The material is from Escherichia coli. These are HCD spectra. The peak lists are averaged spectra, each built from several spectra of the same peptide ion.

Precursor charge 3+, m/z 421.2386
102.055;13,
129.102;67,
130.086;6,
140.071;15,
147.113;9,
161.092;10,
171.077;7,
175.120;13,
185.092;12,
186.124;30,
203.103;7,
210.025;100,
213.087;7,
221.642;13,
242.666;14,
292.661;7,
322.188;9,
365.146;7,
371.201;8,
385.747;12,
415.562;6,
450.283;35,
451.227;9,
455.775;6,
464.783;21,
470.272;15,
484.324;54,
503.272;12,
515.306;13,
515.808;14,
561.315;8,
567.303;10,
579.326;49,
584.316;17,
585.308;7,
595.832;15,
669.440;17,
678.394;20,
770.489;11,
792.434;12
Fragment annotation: 147.113 is y1, 450.283 is y3, 579.326 is y4, 678.394 is y5, 792.434 is y6, 503.272 is y8++, 595.832 is y10++, 371.201 is b4, 470.272 is b5, 584.316 is b6, 292.661 is b6++, 129.102 is y1-H2O, 130.086 is y1-NH3, 561.315 is y4-H2O, 415.562 is precursor-NH3+++, 102.055 is immonium E
Best match: AGKNVNVEFRK - almost certain, 99%
Mods: none; Backbone bonds with an ion: 8 of 10; Protein: Inhibitor of g-type lysozyme (pliG, P76002); Organism: Escherichia coli